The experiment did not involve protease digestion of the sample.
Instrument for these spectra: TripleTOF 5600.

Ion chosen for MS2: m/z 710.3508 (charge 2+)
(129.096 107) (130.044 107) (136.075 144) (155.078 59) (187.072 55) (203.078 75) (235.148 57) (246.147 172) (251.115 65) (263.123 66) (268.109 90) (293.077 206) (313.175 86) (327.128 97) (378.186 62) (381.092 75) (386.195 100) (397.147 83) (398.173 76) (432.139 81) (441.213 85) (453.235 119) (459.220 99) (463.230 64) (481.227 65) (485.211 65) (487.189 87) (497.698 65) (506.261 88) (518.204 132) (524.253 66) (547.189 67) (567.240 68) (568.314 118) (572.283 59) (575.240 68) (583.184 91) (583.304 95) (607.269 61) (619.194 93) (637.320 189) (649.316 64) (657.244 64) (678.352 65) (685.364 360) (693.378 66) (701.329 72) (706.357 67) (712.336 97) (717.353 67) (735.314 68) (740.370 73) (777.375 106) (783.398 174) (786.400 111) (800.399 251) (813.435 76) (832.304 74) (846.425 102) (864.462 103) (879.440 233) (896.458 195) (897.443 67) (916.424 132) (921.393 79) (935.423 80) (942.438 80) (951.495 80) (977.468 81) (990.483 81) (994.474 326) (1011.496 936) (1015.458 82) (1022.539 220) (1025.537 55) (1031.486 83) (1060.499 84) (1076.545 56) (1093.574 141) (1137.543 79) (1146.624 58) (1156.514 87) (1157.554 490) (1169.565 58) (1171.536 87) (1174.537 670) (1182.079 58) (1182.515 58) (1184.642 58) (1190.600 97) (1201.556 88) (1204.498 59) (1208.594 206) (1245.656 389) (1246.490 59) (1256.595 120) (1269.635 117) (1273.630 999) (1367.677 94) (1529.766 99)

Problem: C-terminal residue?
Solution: The residue is glutamine (Q).

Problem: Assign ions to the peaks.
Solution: {"y2": 246.147, "y4": 524.253, "y5": 637.320, "y7": 864.462, "y8": 951.495, "y9": 1022.539, "y10": 1093.574, "y11": 1208.594, "b3": 327.128, "b4": 398.173, "b7": 712.336, "b8": 783.398, "b9": 896.458, "b10": 1011.496, "b10^2": 506.261, "b11": 1174.537, "b12": 1273.630, "y7-H2O": 846.425, "y10-NH3": 1076.545, "y11-H2O": 1190.600, "b9-NH3": 879.440, "b10-NH3": 994.474, "b11-H2O": 1156.514, "b11-NH3": 1157.554, "b12-NH3": 1256.595, "precursor-H2O^2": 701.329, "internal DA": 187.072, "internal AIDY": 463.230, "immonium Y": 136.075}

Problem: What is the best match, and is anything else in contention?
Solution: NPDAASRAIDYVQ, 0.99